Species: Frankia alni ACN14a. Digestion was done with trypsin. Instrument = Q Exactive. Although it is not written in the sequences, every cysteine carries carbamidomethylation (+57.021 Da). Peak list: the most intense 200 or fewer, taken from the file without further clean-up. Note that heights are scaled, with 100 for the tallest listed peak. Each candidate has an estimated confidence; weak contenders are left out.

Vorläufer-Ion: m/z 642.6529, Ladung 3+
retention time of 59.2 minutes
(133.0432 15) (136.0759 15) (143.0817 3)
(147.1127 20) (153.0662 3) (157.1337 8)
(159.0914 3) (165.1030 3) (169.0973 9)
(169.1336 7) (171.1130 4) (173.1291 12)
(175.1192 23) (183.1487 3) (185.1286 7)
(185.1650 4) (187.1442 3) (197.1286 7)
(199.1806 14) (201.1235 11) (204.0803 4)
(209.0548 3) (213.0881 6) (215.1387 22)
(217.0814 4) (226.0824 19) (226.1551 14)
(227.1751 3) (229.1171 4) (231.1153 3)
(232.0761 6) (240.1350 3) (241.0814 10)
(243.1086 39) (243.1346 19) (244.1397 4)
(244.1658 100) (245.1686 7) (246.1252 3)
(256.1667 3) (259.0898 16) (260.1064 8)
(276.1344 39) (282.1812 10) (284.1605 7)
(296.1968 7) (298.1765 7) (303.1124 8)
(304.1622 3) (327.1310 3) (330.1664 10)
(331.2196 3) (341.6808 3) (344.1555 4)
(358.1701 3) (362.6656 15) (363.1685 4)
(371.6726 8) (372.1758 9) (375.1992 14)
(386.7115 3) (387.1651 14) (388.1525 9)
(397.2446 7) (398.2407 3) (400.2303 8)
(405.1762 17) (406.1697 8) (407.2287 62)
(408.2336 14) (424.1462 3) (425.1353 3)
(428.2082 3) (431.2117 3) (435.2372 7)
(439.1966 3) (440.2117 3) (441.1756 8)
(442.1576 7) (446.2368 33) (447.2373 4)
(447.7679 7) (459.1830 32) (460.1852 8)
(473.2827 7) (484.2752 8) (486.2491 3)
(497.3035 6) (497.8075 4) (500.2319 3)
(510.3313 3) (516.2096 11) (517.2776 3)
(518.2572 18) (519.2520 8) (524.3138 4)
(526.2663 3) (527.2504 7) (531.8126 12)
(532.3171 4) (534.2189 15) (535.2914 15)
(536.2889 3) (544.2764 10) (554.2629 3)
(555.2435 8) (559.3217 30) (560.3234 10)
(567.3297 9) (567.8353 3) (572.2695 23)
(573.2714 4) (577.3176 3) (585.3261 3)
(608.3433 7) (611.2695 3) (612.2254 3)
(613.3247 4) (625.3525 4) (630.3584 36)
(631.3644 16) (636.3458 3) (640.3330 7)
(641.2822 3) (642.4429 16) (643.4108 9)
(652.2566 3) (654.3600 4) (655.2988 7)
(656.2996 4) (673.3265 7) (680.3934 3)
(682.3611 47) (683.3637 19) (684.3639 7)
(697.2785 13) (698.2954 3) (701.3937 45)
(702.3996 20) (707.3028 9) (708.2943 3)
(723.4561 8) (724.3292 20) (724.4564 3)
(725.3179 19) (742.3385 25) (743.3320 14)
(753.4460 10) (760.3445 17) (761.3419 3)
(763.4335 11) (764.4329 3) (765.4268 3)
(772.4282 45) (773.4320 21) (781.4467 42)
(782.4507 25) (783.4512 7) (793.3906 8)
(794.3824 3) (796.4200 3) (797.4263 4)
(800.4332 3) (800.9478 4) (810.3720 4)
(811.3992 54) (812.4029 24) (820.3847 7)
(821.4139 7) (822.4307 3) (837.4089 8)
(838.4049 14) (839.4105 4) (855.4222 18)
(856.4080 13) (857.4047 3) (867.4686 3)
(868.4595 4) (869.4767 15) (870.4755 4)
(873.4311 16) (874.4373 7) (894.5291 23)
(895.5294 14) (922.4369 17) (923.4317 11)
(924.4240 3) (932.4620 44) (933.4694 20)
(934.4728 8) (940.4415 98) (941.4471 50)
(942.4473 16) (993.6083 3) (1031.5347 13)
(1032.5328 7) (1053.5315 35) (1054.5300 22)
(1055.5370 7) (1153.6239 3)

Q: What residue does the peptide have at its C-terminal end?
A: Lysine, i.e. K.

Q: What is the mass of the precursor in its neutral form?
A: The m/z less the proton mass (1.00728), all multiplied by 3, is 1924.937 Da.

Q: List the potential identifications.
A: {"NQTDITSLIEEFQYPK": 0.99}

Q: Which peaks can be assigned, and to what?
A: 136.08 -> immonium Y, 147.11 -> y1, 173.13 -> internal-SL-28, 187.14 -> internal-IT-28, 197.13 -> internal-IT-18, 199.18 -> internal-LI-28, 201.12 -> internal-SL, 215.14 -> internal-IT, 217.08 -> internal-TD, 226.08 -> b2-17, 226.16 -> y2-18, 227.18 -> internal-LI, 229.12 -> internal-DI, 243.11 -> b2, 243.13 -> internal-IE, 244.14 -> internal-IE M+1, 244.17 -> y2, 245.17 -> y2 M+1, 276.13 -> internal-FQ, 327.13 -> b3-17, 330.17 -> internal-TDI, 341.68 -> y5^2, 344.16 -> b3, 372.18 -> internal-IEE, 387.17 -> internal-EFQ-18, 405.18 -> internal-EFQ, 407.23 -> y3, 408.23 -> y3 M+1, 431.21 -> internal-TDIT, 439.20 -> internal-FQY, 441.18 -> b4-18, 442.16 -> b4-17, 459.18 -> b4, 460.19 -> b4 M+1, 517.28 -> y4-18, 518.26 -> y4-17, 534.22 -> internal-EEFQ, 535.29 -> y4, 544.28 -> a5, 554.26 -> b5-18, 555.24 -> b5-17, 572.27 -> b5, 573.27 -> b5 M+1, 655.30 -> b6-18, 656.30 -> b6-18 M+1, 682.36 -> y5, 683.36 -> y5 M+1, 684.36 -> y5 M+2, 742.34 -> b7-18, 760.34 -> b7, 761.34 -> b7 M+1, 793.39 -> y6-18, 811.40 -> y6, 812.40 -> y6 M+1, 855.42 -> b8-18, 856.41 -> b8-17, 857.40 -> b8-17 M+1, 873.43 -> b8, 874.44 -> b8 M+1, 922.44 -> y7-18, 940.44 -> y7, 941.45 -> y7 M+1, 942.45 -> y7 M+2, 1053.53 -> y8, 1054.53 -> y8 M+1, 1055.54 -> y8 M+2